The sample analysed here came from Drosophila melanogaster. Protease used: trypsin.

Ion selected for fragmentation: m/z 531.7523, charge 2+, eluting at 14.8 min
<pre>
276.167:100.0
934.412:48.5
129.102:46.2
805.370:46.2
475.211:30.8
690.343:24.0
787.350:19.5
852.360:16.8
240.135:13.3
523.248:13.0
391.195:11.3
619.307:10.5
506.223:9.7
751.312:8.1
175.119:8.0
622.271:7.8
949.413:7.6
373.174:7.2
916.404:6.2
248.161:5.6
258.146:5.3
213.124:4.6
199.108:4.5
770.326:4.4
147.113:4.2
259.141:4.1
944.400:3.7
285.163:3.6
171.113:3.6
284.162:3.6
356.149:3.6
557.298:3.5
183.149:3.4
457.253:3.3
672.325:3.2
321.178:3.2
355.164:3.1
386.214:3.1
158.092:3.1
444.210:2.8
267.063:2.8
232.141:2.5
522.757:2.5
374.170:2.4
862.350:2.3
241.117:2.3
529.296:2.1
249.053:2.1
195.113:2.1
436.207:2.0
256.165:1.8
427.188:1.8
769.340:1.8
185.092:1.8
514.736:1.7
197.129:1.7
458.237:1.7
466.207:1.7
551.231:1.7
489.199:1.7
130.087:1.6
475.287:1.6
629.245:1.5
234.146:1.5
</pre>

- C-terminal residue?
  Lysine, K.

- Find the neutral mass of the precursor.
  1061.490 Da, obtained as 2 × (m/z − 1.00728).

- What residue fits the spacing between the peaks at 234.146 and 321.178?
  The residue mass of serine (S) is 87.032, which matches the gap of 87.032.

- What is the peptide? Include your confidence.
    IPTEADDSSK	confident

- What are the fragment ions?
  y_1 +K (147.113), y_2 +S (234.146), y_3 +S (321.178), y_4 +D (436.207), y_5 +D (551.231), y_6 +A (622.271), y_7 +E (751.312), y_8 +T (852.360), y_9 +P (949.413), y_9++ (475.211), b_9 (916.404), y_1-H2O (129.102), y_1-NH3 (130.087), y_9-H2O++ (466.207), a_2 (183.149), prec-NH3++ (523.248)

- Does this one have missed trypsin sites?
  None present.